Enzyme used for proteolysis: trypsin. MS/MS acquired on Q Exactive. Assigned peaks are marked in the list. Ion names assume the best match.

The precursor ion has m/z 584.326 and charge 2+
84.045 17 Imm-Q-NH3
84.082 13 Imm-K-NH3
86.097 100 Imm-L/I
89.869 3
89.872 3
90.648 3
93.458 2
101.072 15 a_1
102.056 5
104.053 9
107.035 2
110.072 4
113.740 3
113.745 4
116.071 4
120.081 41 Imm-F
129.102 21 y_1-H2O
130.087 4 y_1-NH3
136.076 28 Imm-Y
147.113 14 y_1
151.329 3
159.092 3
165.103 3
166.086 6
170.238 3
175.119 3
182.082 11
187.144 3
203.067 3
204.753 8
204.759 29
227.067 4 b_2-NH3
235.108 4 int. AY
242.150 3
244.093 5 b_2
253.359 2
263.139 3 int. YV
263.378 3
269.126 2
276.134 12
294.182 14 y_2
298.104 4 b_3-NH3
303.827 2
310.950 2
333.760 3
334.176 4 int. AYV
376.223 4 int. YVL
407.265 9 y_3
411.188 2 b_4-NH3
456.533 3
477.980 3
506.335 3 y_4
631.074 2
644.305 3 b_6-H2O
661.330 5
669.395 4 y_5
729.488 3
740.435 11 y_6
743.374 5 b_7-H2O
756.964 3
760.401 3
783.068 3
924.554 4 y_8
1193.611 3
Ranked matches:
  QDALAYVLFK (0.99)
Modifications: none | Elemental formula: C56H86N12O15 | Matched intensity: 67% | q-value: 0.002 | Specificity: one end was not made by the enzyme